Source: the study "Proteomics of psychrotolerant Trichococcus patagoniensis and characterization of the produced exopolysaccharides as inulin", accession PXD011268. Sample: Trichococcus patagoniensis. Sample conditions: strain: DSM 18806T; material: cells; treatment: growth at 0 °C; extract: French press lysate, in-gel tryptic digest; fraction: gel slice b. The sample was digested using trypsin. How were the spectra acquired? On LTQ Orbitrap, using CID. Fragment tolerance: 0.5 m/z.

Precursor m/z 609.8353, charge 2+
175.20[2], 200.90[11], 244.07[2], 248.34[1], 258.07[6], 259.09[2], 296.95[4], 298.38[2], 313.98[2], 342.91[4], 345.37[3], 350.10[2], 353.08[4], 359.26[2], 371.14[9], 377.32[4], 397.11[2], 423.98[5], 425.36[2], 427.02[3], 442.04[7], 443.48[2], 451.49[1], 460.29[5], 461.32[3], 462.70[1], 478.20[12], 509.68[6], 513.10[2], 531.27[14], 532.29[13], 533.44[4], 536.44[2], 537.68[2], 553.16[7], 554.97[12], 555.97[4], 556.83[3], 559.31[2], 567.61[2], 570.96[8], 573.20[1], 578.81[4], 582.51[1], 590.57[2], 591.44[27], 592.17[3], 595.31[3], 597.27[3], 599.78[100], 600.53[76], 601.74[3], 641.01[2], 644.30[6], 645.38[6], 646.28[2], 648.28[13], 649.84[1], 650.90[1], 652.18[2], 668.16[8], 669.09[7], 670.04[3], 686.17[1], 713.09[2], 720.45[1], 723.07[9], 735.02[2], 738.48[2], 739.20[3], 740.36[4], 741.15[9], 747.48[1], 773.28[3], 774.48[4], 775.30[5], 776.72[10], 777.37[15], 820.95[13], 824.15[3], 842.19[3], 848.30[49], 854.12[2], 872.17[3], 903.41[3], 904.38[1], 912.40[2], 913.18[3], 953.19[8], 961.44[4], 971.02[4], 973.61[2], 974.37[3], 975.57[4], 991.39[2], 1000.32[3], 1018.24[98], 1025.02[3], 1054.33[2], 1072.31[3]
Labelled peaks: 478.20 is y4, 591.44 is y5, 648.28 is y6, 777.37 is y7, 848.30 is y8, 961.44 is y9, 1018.24 is y10, 200.90 is b2, 258.07 is b3, 371.14 is b4, 442.04 is b5, 570.96 is b6, 741.15 is b8, 1072.31 is b11, 353.08 is b4-H2O, 553.16 is b6-H2O
ID: TVGLAEGITETK
Conf.: 0.99
Modified residues: none
Backbone bonds with an ion: 8 of 11
Source protein: Ferrous iron transport protein B (C8U37_10876, A0A2T5IL21)
Position in protein: 47-58